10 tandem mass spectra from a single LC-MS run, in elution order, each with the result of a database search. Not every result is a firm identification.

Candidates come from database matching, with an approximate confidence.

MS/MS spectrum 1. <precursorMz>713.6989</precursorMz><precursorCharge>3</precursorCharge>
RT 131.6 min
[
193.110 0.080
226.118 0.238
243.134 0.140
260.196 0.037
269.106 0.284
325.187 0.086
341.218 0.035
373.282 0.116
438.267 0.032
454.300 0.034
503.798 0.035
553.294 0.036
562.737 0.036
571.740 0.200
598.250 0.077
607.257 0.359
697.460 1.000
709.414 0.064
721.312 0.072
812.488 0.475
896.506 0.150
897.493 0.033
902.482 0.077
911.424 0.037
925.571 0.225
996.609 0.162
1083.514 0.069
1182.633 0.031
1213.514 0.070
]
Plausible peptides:
1. HMLKDDDTGEAIDPQVILK at M+1 (moderate)
2. HMLKDDESGEAIDPQVILK at M+1 (very low)
More than one peptide fits the precursor and some of the fragments.
Assigned peaks, assuming the first: {"internal PQ": 226.12, "y2": 260.20, "b2": 269.11, "internal PQV": 325.19, "internal QVI": 341.22, "y3": 373.28, "internal PQVI": 438.27, "internal QVIL": 454.30, "b10-H2O 2+": 562.74, "b10 2+": 571.74, "b11-H2O 2+": 598.25, "b11 2+": 607.26, "y6": 697.46, "b13 2+": 721.31, "y7": 812.49, "y8": 925.57, "y9": 996.61, "b11": 1213.51}

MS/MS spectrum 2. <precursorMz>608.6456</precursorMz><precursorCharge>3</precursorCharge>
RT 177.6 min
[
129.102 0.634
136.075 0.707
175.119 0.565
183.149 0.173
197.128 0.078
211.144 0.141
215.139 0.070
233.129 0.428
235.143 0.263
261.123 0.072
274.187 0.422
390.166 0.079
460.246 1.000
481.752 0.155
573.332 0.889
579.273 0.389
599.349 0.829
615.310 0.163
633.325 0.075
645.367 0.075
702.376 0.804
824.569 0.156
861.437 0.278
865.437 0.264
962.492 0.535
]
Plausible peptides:
1. SPTFTVVEPYEIGEVR at M+1 (very high)
Modifications: none; Theoretical neutral mass: 1821.9149 Da; Protein's organism: Pseudomonas putida
Assigned peaks: {"Y immonium": 136.08, "y1": 175.12, "internal PY-CO": 233.13, "internal PY": 261.12, "y2": 274.19, "internal EPY": 390.17, "y4": 460.25, "y8 2+": 481.75, "y5": 573.33, "b6-H2O": 615.31, "b6": 633.33, "y6": 702.38, "b8": 861.44, "y7": 865.44, "y8": 962.49}

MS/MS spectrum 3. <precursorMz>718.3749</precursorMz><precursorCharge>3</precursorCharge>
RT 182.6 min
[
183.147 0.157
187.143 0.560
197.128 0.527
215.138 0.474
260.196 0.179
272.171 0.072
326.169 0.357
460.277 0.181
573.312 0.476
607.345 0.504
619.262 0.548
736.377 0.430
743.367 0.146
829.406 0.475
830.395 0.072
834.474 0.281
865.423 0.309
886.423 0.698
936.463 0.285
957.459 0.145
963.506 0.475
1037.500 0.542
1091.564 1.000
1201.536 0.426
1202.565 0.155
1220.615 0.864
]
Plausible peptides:
1. FLKGQGQGWLTAEYGMLPR at M+1 (high)
Modifications: none; Theoretical neutral mass: 2151.0935 Da; Protein's organism: Pseudomonas putida
Assigned peaks: {"y2": 272.17, "y5": 573.31, "y6": 736.38, "y7": 865.42, "y8": 936.46, "y9": 1037.50}

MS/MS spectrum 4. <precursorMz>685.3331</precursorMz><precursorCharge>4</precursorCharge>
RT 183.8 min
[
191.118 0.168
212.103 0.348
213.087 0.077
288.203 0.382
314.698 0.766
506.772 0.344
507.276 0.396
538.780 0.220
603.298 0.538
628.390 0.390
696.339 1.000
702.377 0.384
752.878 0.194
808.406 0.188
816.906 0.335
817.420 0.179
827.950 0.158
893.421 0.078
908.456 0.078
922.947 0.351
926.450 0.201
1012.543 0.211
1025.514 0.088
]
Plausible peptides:
1. YKGLGEMNPDQLWETTMDPTVRR at M+1 (high)
Modifications: none; Theoretical neutral mass: 2736.3000 Da; Protein's organism: Pseudomonas putida
Assigned peaks: {"internal NP": 212.10, "internal PD": 213.09, "y5 2+": 314.70, "y9 2+": 538.78, "y10 2+": 603.30, "y5": 628.39, "y11 2+": 696.34, "y12 2+": 752.88, "y13-NH3 2+": 808.41, "y13 2+": 816.91, "b8": 893.42, "y15 2+": 922.95}

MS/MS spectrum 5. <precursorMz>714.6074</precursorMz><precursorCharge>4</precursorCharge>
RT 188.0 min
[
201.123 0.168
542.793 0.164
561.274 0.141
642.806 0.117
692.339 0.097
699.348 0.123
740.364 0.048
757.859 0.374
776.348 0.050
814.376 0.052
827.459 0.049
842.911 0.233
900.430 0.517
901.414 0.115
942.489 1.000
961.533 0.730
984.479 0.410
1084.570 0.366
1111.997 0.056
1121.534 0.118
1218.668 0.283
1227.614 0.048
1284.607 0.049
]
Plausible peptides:
1. LTVREVEDIDGLMVYHGLDGQNQPR at M+1 (very high)
Modifications: none; Theoretical neutral mass: 2853.4079 Da; Protein's organism: Pseudomonas putida
Assigned peaks: {"internal TV": 201.12, "y10 2+": 561.27, "y11 2+": 642.81, "y12 2+": 692.34, "y6": 699.35, "y13 2+": 757.86, "y7": 814.38, "b7": 827.46, "y15 2+": 842.91, "y16 2+": 900.43, "b8": 942.49, "y9": 984.48, "y10": 1121.53, "b11": 1227.61, "y11": 1284.61}

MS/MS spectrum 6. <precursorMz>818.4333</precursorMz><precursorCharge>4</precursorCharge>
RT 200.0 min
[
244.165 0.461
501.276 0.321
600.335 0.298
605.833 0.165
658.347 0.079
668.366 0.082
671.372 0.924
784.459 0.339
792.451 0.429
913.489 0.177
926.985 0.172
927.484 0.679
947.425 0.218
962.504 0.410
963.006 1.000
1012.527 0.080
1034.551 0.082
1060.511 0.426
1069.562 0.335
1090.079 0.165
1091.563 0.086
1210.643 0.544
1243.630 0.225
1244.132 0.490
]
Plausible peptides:
1. KNKVDIYETPFDNLHVVTATAELADLQPK at M+1 (low)
Assigned peaks: {"y2": 244.17, "y5": 600.34, "y6": 671.37, "y7": 784.46, "y8": 913.49, "y20 2+": 1090.08, "b9": 1091.56, "b22 2+": 1243.63, "b22 2+ isotope": 1244.13}

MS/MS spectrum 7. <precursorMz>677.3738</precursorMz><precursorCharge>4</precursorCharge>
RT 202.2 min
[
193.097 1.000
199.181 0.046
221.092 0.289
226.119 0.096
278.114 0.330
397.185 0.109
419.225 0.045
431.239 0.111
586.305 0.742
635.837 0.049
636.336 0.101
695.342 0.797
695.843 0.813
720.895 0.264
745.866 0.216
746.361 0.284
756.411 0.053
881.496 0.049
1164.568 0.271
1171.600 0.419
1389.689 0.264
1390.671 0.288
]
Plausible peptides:
1. ILDDTLPLLAEAGIVPTENPDKSRK at M+1 (low)
Assigned peaks: {"a2": 199.18, "y10 2+": 586.31, "y11 2+": 635.84, "y11 2+ isotope": 636.34, "y13 2+": 720.90, "y14 2+": 756.41, "b8": 881.50, "y10": 1171.60}

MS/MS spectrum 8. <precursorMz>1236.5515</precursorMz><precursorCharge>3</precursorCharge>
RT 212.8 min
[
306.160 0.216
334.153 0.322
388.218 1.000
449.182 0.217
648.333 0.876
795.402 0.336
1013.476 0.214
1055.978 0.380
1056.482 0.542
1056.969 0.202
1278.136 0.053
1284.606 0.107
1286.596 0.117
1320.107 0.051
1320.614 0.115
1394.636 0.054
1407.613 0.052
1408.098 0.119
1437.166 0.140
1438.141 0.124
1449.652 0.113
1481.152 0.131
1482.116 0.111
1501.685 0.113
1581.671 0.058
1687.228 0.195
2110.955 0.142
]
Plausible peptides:
1. FWDEQQSFAVTEQPGKDTYYC(cam)LSMFPYPSGK at M+1 (moderate)
2. FWDEQQ(deam)SFAVTEQPGKDTYYC(cam)LSMFPYPSGK (very low)
Either deamidation, or the instrument picked a heavier isotope.
Protein's organism: Pseudomonas putida
Assigned peaks, assuming the first: {"a2": 306.16, "b2": 334.15, "y4": 388.22, "b3": 449.18, "y6": 648.33, "y7": 795.40, "y9": 1013.48, "y18 2+": 1055.98, "y18 2+ isotope": 1056.48, "y22 2+": 1284.61, "y11": 1286.60, "y23 2+": 1320.11, "y23 2+ isotope": 1320.61, "y25 2+": 1437.17, "y12": 1449.65, "y29 2+": 1687.23, "y18": 2110.96}

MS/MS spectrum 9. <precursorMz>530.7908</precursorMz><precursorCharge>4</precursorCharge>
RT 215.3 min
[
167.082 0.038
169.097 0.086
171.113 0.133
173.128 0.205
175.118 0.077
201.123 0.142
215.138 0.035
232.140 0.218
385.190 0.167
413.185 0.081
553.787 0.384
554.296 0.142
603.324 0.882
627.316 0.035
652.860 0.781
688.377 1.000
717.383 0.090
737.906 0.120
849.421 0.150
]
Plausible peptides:
1. EMGILTVAVVTRPFPFEGR at M+1 (high)
Modifications: none; Theoretical neutral mass: 2118.1296 Da; Protein's organism: Pseudomonas putida
Assigned peaks: {"internal GI": 171.11, "internal TV-CO": 173.13, "y1": 175.12, "internal TV": 201.12, "internal LT": 215.14, "y2": 232.14, "b4-H2O": 413.19, "y9 2+": 553.79, "y10 2+": 603.32, "b6-H2O": 627.32, "y11 2+": 652.86, "y12 2+": 688.38, "y13 2+": 737.91, "y7": 849.42}

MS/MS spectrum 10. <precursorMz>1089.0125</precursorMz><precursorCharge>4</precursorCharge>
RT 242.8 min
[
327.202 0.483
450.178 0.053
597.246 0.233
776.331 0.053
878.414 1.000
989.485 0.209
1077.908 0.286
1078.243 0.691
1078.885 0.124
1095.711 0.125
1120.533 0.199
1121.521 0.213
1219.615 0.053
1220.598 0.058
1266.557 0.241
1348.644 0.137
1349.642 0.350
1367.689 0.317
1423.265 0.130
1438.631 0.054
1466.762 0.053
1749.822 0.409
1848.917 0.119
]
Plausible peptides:
1. VVADADPTVVAEADASWTRQPGIAC(cam)TVMTADC(cam)LPALFC(cam)DR at M+3 (low)
Assigned peaks: {"y3": 450.18, "y4": 597.25, "y13-H2O 2+": 776.33, "y7": 878.41, "b13-H2O": 1220.60, "y10": 1266.56, "y12": 1438.63}

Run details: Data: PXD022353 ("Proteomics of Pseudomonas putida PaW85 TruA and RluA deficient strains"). The sample originates from Pseudomonas putida KT2440. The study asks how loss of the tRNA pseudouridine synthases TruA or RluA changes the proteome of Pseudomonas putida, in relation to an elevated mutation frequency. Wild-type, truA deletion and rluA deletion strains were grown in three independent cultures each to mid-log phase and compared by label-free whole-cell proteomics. Experimental condition: strain: PaW85 (KT2440 isogenic); material: whole cells; genotype: wild type; medium: M9 glucose + casamino acids; time: mid-log phase. Proteolysis: trypsin. Measurements were performed with LTQ Orbitrap XL as the instrument.